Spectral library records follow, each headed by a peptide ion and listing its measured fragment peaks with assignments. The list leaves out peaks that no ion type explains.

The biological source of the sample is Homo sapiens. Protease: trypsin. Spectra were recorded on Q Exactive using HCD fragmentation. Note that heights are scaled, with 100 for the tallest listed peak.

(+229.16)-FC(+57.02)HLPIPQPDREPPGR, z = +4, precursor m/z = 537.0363
175.119	21	y_1
183.149	52	int LP-CO
198.124	11	int PQ-CO
211.144	14	int LP
226.118	38	int PQ
230.170	50	intact tag
323.169	6	int PQP
337.667	36	b_3++
349.245	13	a_1
356.197	14	y_6++
377.238	34	b_1
409.217	12	y_4-NH3
426.245	76	y_4
453.724	8	y_8-NH3++
462.237	18	y_8++
509.275	27	a_2
555.287	7	y_5
566.279	12	y_10-NH3++
574.793	100	y_10++
594.300	8	int PQPDR
631.336	9	y_11++
646.333	45	a_3
674.327	76	b_3
679.861	59	y_12++
694.362	7	y_6-NH3
723.341	12	int PQPDRE
759.414	7	a_4
787.411	11	b_4
906.437	29	y_8-NH3
1131.551	13	y_10-NH3
Probability: 99%

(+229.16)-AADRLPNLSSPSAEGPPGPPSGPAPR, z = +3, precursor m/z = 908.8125
155.081	7	int GP
185.092	6	int SP
212.102	8	int PN
230.170	21	intact tag
252.134	8	int GPP
255.145	21	y_2-NH3
272.170	7	y_2
322.190	8	b_4++
389.713	18	y_8++
466.750	17	y_10++
484.278	15	b_7++
487.270	29	b_3
497.282	18	y_5
515.278	46	y_11++
584.314	7	y_6
626.343	7	b_4-NH3
627.852	25	b_10++
681.366	19	y_7
719.893	28	b_12++
739.431	28	b_5-NH3
755.412	24	b_13++
761.392	9	y_8-NH3
778.419	39	y_8
819.934	31	b_14++
835.439	32	y_9
848.445	55	b_15++
902.811	7	prec-H2O+++
903.139	16	prec-NH3+++
932.494	100	y_10
974.008	8	b_18++
1029.546	44	y_11
1086.566	68	y_12
1197.589	7	y_13-H2O
1215.612	26	y_13
1226.705	17	a_10
1254.701	16	b_10
1275.650	6	b_25++
1286.646	26	y_14
1373.678	17	y_15
1470.726	32	y_16
1610.871	8	a_14
1638.861	26	b_14
1644.805	9	y_18
1695.884	26	b_15
1968.962	6	y_21
Probability: 99%

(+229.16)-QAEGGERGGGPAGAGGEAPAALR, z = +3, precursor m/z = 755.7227
158.092	22	y_1-NH3
169.097	11	int PA
175.119	95	y_1
230.170	99	intact tag
240.134	14	int APA
288.203	9	y_2
330.234	29	a_1
358.229	32	b_1
429.266	26	b_2
479.251	25	b_7++
510.305	21	y_5-NH3
527.329	39	y_5
558.308	38	b_3
598.366	69	y_6
604.797	9	b_11-NH3++
605.297	10	b_11-NH3++ M+1
615.329	10	b_4
677.339	21	b_13++
712.857	13	b_14++
732.885	23	y_17++
749.720	23	prec-H2O+++
769.879	29	b_16++
801.393	12	b_6
834.399	94	b_17++
841.448	47	y_9
854.429	45	y_20++
869.918	50	b_18++
953.958	39	b_20++
954.468	58	y_22++
969.512	51	y_11
989.483	21	b_21++
1040.550	13	y_12
1054.515	100	b_9-NH3
1111.527	29	b_10-NH3
1137.604	9	y_13
1138.605	10	y_13 M+1
1251.644	11	y_15
1308.665	32	y_16
Probability: 99%

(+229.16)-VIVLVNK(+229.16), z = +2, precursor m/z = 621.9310
185.165	3	int IV-CO
213.160	6	int IV
230.170	100	intact tag
301.244	24	a_1
329.239	43	b_1
376.276	35	y_1
414.328	6	a_2
442.323	31	b_2
473.292	4	y_2-NH3
490.319	26	y_2
513.396	4	a_3
541.392	34	b_3
572.362	4	y_3-NH3
589.388	20	y_3
613.420	2	prec-NH3++
654.475	27	b_4
702.470	20	y_4
753.544	11	b_5
801.540	18	y_5
867.585	2	b_6
914.623	16	y_6
Probability: 99%

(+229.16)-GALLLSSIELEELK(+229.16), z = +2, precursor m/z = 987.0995
201.124	3	int LS
230.170	73	intact tag
243.134	7	int IE
287.192	21	b_1
330.235	23	a_2
358.229	59	b_2
372.177	3	int ELE
376.276	58	y_1
443.318	29	a_3
471.313	100	b_3
489.360	45	y_2
556.402	19	a_4
584.398	87	b_4
600.392	6	y_3-H2O
618.403	30	y_3
669.486	6	a_5
697.482	46	b_5
747.447	20	y_4
756.521	3	a_6
766.505	6	b_6-H2O
784.514	23	b_6
843.551	3	a_7
853.533	17	b_7-H2O
860.530	24	y_5
871.545	30	b_7
956.631	5	a_8
966.619	18	b_8-H2O
978.098	11	prec-H2O++
984.629	7	b_8
989.572	26	y_6
1085.677	3	a_9
1102.659	11	y_7
1113.673	41	b_9
1189.692	17	y_8
1226.755	14	b_10
1276.720	36	y_9
1355.798	12	b_11
1389.805	22	y_10
1484.844	14	b_12
1502.888	13	y_11
1597.928	6	b_13
Probability: 99%